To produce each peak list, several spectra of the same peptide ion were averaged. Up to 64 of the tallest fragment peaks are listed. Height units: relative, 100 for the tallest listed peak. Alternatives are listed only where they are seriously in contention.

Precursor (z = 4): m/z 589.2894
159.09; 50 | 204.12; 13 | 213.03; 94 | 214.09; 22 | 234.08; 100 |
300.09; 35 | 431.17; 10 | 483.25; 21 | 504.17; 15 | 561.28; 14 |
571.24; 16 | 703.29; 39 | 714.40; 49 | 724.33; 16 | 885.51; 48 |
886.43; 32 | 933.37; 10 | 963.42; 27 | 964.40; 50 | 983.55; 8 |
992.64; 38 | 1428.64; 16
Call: VSSPDVITKPDHDESAEVVDSK
ID confidence: 0.60
Alternatives: -
Matched peaks: 234.08 (y2) | 963.42 (y9) | 714.40 (y13²⁺) | 885.51 (y16²⁺) | 992.64 (y18²⁺) | 431.17 (y4-NH3) | 983.55 (y18-H2O²⁺) | 561.28 (b11-H2O²⁺) | 159.09 (a2)

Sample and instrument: Source organism: Zea mays. Fragmentation: HCD. Fragment m/z values are accurate only to about 0.5.